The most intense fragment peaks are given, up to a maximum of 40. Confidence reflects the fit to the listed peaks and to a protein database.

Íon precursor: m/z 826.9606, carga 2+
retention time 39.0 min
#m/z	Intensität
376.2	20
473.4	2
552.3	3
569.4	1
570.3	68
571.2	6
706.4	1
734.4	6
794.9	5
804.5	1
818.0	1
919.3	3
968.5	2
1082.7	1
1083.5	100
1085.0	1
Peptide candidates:
- (tmt)-VGQGYPHDPPK(tmt), 99%
Chemical formula: C70[13C]8H119N17[15N]2O20 | Calculated monoisotopic mass: 1651.9088 Da | Intensity explained: 92% | Bond coverage: 5 of 10 | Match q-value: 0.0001 | Source protein: NEDD8-conjugating enzyme Ubc12 (Ube2m, P61082) | Order taken from the database: V1-Y5, P6-H7
Marked peaks:
1083.5,b8
570.3,y3 or y8^2
376.2,y1
734.4,b5
919.3,y6
552.3,y3-18
968.5,b7
473.4,y2

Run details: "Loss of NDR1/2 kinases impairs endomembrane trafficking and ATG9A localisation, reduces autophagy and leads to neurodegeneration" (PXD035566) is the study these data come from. Origin (species): Mus musculus. Proteolysis was carried out with trypsin. Note that the data were acquired on Orbitrap Eclipse with CID fragmentation. Expect fragment mass errors of up to 0.5 m/z.